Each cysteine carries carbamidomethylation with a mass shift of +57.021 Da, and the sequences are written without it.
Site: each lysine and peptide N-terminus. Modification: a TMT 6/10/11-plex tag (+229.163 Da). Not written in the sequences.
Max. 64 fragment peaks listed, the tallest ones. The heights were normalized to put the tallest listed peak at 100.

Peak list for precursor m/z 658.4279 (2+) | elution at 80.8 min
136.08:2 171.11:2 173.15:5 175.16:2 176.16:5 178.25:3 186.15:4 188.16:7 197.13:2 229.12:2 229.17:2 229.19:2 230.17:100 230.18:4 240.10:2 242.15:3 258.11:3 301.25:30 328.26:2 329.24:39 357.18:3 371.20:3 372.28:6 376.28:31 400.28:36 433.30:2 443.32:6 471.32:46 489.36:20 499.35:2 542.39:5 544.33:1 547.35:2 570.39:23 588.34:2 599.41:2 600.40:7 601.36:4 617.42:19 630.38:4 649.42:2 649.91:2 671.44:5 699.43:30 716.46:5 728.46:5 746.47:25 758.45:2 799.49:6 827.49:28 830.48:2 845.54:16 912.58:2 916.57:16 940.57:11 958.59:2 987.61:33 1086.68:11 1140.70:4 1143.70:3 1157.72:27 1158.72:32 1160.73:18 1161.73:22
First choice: VAAVEQLK, almost certain, 99%
Mods: only the fixed ones | Elemental formula: C54[13C]8H108N12[15N]2O16 | Calculated monoisotopic mass: 1314.8277 Da | Matched intensity: 76% | Backbone bonds with an ion: 7 of 7 | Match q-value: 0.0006 | Source protein: Flagellar biosynthesis protein FlhF (Dhaf_4133, B8FTQ0) | Residues: 258-265 | Protein's organism: Desulfitobacterium hafniense | Neutral mass: 1314.841 Da | Order taken from the database: none
Peak assignments:
  230.17 cleaved tag
  471.32 b3
  329.24 b1
  400.28 b2
  987.61 y7
  376.28 y1
  301.25 a1
  699.43 b5
  827.49 b6
  746.47 y4
  570.39 b4
  489.36 y2
  617.42 y3
  916.57 y6
  845.54 y5
  940.57 b7
  600.40 y3-17
  443.32 a3
  799.49 a6
  372.28 a2
  542.39 a4
  671.44 a5
  728.46 y4-18
  242.15 int. QL
  258.11 int. EQ
  371.20 int. EQL
  357.18 int. VEQ
  649.42 precursor-18^2
  912.58 a7
  649.91 precursor-17^2
  171.11 int. AV
  599.41 y3-18
  229.12 int. VE
  240.10 int. EQ-18

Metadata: The specimen is from Desulfitobacterium hafniense DCB-2. The sample: strain: DCB-2; material: cells; extract: OFF-Gel peptide fraction; fraction: 06. Proteins were subjected to digestion with trypsin. Note that the data were acquired on Orbitrap Fusion Lumos with HCD fragmentation.